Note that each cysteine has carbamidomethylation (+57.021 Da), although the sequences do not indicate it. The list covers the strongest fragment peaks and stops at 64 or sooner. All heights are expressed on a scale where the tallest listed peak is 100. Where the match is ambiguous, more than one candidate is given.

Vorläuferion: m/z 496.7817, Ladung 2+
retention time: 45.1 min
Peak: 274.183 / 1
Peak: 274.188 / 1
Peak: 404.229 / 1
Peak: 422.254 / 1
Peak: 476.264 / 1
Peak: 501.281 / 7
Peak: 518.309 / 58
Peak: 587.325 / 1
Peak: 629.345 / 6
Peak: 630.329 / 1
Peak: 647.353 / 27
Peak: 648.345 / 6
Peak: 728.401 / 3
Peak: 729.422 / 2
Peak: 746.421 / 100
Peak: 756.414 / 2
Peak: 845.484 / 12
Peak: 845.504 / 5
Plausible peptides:
* FVVEPFVR - 0.99
Formula: C49H73N11O11; Precursor mass error: -0.3 ppm; Neutral mass: 991.549 Da; Peptide ends: one end was not made by the enzyme
Fragment annotation: 274.188 = y2, 518.309 = y4, 647.353 = y5, 746.421 = y6, 845.484 = y7, 404.229 = y3-NH3, 501.281 = y4-NH3, 629.345 = y5-H2O, 630.329 = y5-NH3

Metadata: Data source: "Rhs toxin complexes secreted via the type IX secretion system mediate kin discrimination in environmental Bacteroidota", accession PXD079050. Origin (species): Chryseobacterium nematophagum. The sample: material: culture supernatant (secreted proteins); time: overnight culture; extract: TCA precipitation. Enzyme used for proteolysis: trypsin. Mass spectrometer used: timsTOF HT.